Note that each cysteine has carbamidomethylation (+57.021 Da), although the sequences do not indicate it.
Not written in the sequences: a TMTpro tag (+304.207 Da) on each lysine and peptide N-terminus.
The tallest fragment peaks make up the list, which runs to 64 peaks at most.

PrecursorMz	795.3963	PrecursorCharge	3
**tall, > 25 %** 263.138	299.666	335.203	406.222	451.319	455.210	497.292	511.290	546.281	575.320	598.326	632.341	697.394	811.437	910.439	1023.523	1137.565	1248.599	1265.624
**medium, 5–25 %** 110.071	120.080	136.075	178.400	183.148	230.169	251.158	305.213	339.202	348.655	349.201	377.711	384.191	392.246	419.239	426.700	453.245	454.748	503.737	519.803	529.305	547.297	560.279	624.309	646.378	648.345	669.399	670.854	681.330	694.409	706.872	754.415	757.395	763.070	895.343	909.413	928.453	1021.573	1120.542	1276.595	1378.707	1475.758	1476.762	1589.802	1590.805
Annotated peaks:
  263.14 y2 +PF
  419.24 y3 +R
  547.30 y4 +Q
  648.35 y5 +T
  910.44 y7 +DF
  1023.52 y8 +I
  1137.57 y9 +N
  1265.62 y10 +Q
  1378.71 y11 +L
  1475.76 y12 +P
  1589.80 y14 +GG
  392.25 b1 +S
  529.31 b2 +H
  348.66 b3^2 +S(+79.97)
  426.70 b5^2 +VG
  909.41 b6 +G
  455.21 b6^2
  503.74 b7^2 +P
  560.28 b8^2 +L
  624.31 b9^2 +Q
  681.33 b10^2 +N
  1120.54 y9-17
  1248.60 y10-17
  511.29 b2-18
  598.33 b3-98
  299.67 b3-98^2
  697.39 b4-98
  349.20 b4-98^2
  754.42 b5-98
  377.71 b5-98^2
  811.44 b6-98
  406.22 b6-98^2
  454.75 b7-98^2
  1021.57 b8-98
  575.32 b9-98^2
  632.34 b10-98^2
  339.20 int(PLQ)
  453.25 int(PLQN)
  110.07 immonium H
  120.08 immonium F
  305.21 cleaved tag
  1476.76 y12 M+1
  1590.81 y14 M+1
Candidate: SHS(+79.97)VGGPLQNIDFTQRPF [highly likely, 95%]
Mass error: +1.0 ppm
Intensity explained: 75%
Bonds covered: 15 of 17
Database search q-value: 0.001
From protein: DENN domain-containing protein 4C (DENND4C, Q5VZ89)
Position in protein: 1638-1655
Species: Homo sapiens
Specificity: one end was not made by the enzyme

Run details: The material is from Homo sapiens. Digestion enzyme: trypsin. Instrument: Orbitrap Fusion Lumos (fragmentation by HCD).